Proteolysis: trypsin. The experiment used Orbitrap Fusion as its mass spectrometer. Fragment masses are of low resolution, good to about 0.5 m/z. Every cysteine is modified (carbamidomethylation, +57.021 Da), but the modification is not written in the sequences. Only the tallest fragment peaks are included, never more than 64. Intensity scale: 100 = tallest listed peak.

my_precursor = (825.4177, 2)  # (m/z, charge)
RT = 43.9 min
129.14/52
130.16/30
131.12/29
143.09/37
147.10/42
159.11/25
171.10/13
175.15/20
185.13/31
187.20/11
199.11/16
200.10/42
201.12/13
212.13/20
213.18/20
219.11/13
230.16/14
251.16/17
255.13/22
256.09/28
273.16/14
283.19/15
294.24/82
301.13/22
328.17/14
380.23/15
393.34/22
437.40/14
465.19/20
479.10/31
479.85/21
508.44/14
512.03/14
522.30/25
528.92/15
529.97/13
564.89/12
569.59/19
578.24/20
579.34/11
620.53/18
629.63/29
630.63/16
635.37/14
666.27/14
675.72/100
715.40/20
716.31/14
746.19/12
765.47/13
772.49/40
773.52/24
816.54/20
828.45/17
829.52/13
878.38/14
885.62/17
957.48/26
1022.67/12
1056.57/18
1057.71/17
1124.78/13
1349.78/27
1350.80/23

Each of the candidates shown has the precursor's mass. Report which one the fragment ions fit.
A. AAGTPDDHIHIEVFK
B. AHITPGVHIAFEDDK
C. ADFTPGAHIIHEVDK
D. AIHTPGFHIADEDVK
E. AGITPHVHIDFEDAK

Chosen: A (AAGTPDDHIHIEVFK).

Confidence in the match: 99%
Annotated peaks:
129.14	y1-H2O
143.09	b2
147.10	y1
200.10	b3
273.16	a4
283.19	b4-H2O
294.24	y2
301.13	b4
380.23	b5-H2O
393.34	y3
508.44	b10^2+
512.03	y8^2+
522.30	y4
564.89	b11^2+
569.59	y9^2+
635.37	y5
675.72	y11^2+
765.47	b8
772.49	y6
773.52	y6 13C
816.54	precursor-H2O^2+
878.38	b9
885.62	y7
1022.67	y8
1349.78	y11
1350.80	y11 13C